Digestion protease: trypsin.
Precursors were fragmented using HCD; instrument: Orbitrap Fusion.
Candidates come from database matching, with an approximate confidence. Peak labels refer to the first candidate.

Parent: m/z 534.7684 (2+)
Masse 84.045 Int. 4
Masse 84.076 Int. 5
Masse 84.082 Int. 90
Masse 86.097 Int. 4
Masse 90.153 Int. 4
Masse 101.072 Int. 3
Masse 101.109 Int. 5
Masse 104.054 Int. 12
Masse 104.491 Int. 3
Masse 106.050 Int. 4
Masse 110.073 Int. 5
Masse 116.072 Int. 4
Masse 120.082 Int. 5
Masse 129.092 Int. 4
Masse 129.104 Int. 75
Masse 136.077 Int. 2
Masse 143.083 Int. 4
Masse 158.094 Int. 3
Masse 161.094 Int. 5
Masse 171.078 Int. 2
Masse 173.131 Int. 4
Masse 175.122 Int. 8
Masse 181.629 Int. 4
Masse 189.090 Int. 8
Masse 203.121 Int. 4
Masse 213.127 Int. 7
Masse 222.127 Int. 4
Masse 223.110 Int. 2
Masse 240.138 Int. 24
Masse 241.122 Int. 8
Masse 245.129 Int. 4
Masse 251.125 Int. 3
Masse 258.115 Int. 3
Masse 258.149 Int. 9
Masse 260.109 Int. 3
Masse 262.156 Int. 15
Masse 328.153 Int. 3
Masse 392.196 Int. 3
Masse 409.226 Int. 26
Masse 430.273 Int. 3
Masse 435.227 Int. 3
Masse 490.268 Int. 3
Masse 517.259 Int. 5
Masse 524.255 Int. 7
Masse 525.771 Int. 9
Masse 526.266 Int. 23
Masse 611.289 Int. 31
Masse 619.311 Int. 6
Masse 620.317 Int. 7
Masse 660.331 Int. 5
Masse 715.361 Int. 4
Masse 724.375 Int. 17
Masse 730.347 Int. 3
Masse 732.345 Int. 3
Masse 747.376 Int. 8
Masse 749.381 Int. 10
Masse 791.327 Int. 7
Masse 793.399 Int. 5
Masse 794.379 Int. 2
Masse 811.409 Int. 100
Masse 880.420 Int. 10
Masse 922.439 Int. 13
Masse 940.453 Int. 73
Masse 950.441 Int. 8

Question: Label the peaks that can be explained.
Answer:
  175.122 y1
  262.156 y2
  409.226 y3
  524.255 y4
  611.289 y5
  724.375 y6
  811.409 y7
  940.453 y8
  258.149 b2
  660.331 b6
  158.094 y1-NH3
  245.129 y2-NH3
  392.196 y3-NH3
  793.399 y7-H2O
  794.379 y7-NH3
  922.439 y8-H2O
  240.138 b2-H2O
  241.122 b2-NH3
  328.153 b3-NH3
  101.109 a1
  525.771 prec-H2O++
  526.266 prec-NH3++
  84.045 immonium E-H2O
  84.082 immonium K-NH3
  86.097 immonium L/I
  120.082 immonium F

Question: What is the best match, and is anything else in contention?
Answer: KESLSDFSR
Posterior probability: 0.99